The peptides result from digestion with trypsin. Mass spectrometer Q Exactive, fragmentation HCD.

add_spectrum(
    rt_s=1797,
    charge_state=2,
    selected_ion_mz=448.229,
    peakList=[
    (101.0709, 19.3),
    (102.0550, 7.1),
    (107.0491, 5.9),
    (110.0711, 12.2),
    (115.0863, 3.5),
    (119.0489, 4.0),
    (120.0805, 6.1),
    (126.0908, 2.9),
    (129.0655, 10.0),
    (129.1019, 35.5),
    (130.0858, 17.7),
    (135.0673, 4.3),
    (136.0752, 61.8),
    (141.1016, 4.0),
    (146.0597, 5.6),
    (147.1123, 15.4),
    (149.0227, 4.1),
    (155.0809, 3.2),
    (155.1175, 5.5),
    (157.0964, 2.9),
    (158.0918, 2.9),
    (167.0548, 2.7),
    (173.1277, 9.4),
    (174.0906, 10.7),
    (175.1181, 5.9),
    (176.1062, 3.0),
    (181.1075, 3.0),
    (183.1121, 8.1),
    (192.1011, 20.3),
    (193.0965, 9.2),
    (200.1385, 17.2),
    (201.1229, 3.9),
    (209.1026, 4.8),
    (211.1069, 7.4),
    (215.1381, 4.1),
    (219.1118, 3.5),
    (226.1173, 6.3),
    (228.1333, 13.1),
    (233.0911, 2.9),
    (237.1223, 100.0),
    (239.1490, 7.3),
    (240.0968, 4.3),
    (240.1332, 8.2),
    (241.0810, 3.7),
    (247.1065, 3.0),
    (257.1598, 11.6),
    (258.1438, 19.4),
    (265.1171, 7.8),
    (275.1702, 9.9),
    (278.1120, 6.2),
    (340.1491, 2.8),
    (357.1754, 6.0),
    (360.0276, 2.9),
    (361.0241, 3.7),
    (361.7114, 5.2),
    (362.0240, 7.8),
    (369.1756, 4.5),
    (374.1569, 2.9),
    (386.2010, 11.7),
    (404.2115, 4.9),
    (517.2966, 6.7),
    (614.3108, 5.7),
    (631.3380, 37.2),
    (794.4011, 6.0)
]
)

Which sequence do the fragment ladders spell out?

The uncharged mass of the precursor at m/z 448.229 (2+) is 894.443 Da.

Reading from the C-terminal end, the y series starts at water plus a proton (19.018):
y1 147.1123: +128.0945 = K
y2 275.1702: +128.0579 = Q
y3 404.2115: +129.0413 = E
y4 517.2966: +113.0851 = L/I
y5 631.3380: +114.0414 = N
y6 794.4011: +163.0631 = Y
Last y ion to whole peptide (MH+): 101.05 = T

Peptide: TYNLEQK | calculated mass: 894.445 Da. The mass differences alone cannot distinguish L from I.

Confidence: 99%
Peak annotations: a2 237.1223 | immonium Y 136.0752 | y5 631.3380 | y1-H2O 129.1019 | y2-NH3 258.1438 | immonium Q 101.0709 | y1-NH3 130.0858 | int NL-CO 200.1385 | y1 147.1123 | int NL 228.1333 | y3-H2O 386.2010 | y2-H2O 257.1598 | y2 275.1702 | b2 265.1171 | immonium E 102.0550 | y4 517.2966 | int YN 278.1120 | y6 794.4011 | int NLE 357.1754 | y5-NH3 614.3108 | y3 404.2115 | b2-H2O 247.1065